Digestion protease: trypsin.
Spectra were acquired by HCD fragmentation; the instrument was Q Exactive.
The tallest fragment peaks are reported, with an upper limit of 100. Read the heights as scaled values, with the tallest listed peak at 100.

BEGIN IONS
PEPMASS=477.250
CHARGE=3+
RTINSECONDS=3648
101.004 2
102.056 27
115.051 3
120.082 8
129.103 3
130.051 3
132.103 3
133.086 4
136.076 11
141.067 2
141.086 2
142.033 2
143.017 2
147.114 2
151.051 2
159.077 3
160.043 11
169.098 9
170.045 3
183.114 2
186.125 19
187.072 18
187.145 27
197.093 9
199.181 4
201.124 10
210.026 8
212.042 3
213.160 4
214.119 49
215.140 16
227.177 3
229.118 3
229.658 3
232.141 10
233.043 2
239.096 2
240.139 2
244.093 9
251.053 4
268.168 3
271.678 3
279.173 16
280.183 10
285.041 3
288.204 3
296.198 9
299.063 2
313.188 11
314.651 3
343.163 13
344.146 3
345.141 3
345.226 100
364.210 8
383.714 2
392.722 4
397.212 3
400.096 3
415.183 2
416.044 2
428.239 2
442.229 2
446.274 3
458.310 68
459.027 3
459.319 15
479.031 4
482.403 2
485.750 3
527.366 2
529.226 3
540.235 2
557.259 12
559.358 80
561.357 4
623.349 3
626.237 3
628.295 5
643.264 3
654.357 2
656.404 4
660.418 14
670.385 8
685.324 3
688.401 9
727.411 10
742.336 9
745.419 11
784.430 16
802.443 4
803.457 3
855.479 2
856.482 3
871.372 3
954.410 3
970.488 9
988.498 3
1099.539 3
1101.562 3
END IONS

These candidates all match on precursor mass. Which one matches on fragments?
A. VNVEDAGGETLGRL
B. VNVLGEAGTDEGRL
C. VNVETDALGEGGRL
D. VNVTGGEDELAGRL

Option A.

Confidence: near certain
Fragment ions:
imm E 102.056
GG internal 115.051
y1 132.103
DA-CO internal 159.077
a2 186.125
DA internal 187.072
TL-CO internal 187.145
b2-NH3 197.093
VE-CO internal 201.124
b2 214.119
TL internal 215.140
VE internal 229.118
y4++ 229.658
DAG internal 244.093
y5++ 280.183
y2 288.204
b3 313.188
NVE internal 343.163
VED internal 344.146
GGET internal 345.141
y3 345.226
y7-H2O++ 364.210
y8-H2O++ 392.722
VEDA internal 415.183
y9-H2O++ 428.239
b4 442.229
y4 458.310
y10-H2O++ 485.750
b5-NH3 540.235
b5 557.259
y5 559.358
b6 628.295
y6-H2O 670.385
b7 685.324
y6 688.401
y7-H2O 727.411
b8 742.336
y7 745.419
y8-H2O 784.430
y8 802.443
y9-H2O 855.479
b10-H2O 954.410
y10-H2O 970.488
y11-H2O 1099.539